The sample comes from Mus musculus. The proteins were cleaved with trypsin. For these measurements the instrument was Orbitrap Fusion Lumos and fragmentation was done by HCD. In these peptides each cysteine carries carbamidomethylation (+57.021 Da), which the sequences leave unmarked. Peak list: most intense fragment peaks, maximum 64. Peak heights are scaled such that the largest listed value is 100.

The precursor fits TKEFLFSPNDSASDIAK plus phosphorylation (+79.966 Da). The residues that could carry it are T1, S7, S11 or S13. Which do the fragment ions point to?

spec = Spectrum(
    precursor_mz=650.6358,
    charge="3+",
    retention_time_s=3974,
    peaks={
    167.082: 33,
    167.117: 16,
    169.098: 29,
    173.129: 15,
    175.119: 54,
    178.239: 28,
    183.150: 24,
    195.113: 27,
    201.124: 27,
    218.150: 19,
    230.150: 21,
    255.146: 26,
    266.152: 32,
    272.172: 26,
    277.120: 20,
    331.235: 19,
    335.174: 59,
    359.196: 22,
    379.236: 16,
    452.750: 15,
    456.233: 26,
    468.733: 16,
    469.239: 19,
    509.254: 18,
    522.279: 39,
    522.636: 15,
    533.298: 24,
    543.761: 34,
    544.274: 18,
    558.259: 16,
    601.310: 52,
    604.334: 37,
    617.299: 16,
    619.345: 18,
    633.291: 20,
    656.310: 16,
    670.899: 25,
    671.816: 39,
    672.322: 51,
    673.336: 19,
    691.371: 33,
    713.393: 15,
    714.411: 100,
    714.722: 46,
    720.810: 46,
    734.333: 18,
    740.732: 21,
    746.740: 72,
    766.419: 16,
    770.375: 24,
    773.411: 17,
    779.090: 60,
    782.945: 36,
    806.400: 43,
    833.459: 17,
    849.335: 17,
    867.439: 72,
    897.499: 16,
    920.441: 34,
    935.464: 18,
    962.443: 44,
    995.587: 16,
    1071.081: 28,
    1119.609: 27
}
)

Answer: S7 (TKEFLFS(ph)PNDSASDIAK). Checked against y7 at 691.371, y8 at 806.400 and y9 at 920.441: S7 fits, no fit for S11. Localization to S7 is in line with b2 at 230.150, b3 at 359.196 and b5 at 619.345; localization to T1 is not. It is S7, and not S13, that fits y6 at 604.334, y8 at 806.400 and y9 at 920.441.

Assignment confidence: 0.99
Peak assignments:
y2-NH3 201.124
y2 218.150
b2 230.150
y3 331.235
b3 359.196
y10++ 509.254
y5 533.298
y11-H3PO4++ 543.761
y6 604.334
y12-H3PO4++ 617.299
b5 619.345
y7 691.371
b6 766.419
y8 806.400
y9 920.441